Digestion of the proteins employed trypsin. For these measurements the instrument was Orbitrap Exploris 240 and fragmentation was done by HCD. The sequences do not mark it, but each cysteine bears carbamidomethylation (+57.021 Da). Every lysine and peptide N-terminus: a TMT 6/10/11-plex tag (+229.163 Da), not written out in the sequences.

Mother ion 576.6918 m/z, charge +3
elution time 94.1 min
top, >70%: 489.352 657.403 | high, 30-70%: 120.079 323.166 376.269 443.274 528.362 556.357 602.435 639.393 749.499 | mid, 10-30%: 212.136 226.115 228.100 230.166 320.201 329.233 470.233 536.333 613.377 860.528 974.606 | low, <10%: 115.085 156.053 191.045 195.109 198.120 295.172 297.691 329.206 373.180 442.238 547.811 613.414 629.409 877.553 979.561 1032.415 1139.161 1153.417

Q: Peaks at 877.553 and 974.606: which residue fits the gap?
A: gap=97.053; residue=proline (P); residue mass=97.053

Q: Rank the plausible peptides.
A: VNITPPQFILK (near certain, 99%)

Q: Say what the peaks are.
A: y1 at 376.269 | y2 at 489.352 | y3 at 602.435 | y4 at 749.499 | y5 at 877.553 | y6 at 974.606 | y7 2+ at 536.333 | b1 at 329.233 | b2 at 443.274 | b3 at 556.357 | b4 at 657.403 | b7 at 979.561 | y5-NH3 at 860.528 | b4-H2O at 639.393 | a3 at 528.362 | a4 at 629.409 | int(PP) at 195.109 | int(PQ-CO) at 198.120 | int(PQ) at 226.115 | int(PPQ) at 323.166 | int(PQF) at 373.180 | int(PPQF) at 470.233 | imm. F at 120.079 | intact tag at 230.166

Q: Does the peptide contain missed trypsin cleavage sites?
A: No missed cleavages.

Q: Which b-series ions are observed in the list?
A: b1, b2, b3, b4 and b7.